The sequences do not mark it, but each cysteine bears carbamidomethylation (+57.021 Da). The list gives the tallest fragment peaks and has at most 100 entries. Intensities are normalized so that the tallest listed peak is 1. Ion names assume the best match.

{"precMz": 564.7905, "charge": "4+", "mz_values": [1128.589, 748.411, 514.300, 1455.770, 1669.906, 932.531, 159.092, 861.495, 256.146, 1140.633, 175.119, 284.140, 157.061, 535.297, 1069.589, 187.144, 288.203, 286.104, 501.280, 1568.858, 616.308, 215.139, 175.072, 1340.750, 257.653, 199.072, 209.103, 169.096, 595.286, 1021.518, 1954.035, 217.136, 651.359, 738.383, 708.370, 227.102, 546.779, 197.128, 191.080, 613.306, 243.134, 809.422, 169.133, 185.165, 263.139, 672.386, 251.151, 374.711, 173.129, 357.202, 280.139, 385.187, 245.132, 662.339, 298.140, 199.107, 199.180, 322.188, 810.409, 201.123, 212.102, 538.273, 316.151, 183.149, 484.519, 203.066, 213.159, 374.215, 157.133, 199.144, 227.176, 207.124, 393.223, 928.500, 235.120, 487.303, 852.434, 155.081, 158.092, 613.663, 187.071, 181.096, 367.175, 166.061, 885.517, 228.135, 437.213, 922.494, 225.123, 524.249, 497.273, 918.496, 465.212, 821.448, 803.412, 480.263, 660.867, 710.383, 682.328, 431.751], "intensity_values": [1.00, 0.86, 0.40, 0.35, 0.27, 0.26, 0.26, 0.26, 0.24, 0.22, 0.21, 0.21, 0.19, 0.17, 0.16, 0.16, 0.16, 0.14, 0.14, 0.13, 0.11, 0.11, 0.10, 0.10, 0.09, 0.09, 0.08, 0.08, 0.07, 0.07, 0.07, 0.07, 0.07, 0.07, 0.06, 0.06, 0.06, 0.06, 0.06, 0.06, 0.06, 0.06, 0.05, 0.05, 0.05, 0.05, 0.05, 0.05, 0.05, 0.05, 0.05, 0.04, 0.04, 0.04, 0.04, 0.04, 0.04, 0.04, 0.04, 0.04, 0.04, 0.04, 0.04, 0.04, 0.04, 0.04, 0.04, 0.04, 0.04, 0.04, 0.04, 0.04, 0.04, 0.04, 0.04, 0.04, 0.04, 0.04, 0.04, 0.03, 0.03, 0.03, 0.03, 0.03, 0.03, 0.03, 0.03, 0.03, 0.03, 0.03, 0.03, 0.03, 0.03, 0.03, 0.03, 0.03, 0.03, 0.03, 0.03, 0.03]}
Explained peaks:
mz,ion
157.061,b2-H2O
158.092,y1-NH3
159.092,W immonium
173.129,internal SI-CO
175.072,b2
175.119,y1
187.144,internal TI-CO
197.128,internal TI-H2O
199.107,internal EP-CO
201.123,internal SI
203.066,internal DS
207.124,internal PH-CO
209.103,internal AH
215.139,internal TI
225.123,internal EL-H2O
227.102,internal EP
235.120,internal PH
243.134,internal EL
256.146,internal PW-CO
257.653,y4^2
280.139,internal AHA
284.140,internal PW
286.104,b3-H2O
288.203,y2
298.140,internal IDS-H2O
316.151,internal IDS
322.188,internal IAH
357.202,y9^3
367.175,internal PWT-H2O
374.711,y6^2
385.187,internal PWT
393.223,internal IAHA
497.273,y4-NH3
514.300,y4
535.297,y9^2
651.359,y5
748.411,y6
861.495,y7
928.500,y16^2
932.531,y8
1069.589,y9
1140.633,y10
1340.750,y12
1455.770,y13
1568.858,y14
1669.906,y15
Best candidate: SSEPWTIDSIAHALPHPELR
Probability: 0.99
Other possibilities: n/a
Modified residues: none; Molecular formula: C101H154N28O31; Calculated mass: 2255.1335 Da; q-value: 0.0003; Protein's organism: Streptomyces rimosus; Neutral mass: 2255.133 Da

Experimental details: The sample is from Streptomyces rimosus subsp. rimosus. Sample conditions: material: cells. The proteins underwent trypsin digestion. Acquired on Q Exactive HF. Fragments with a clear isotope pattern were recalculated as singly charged ions.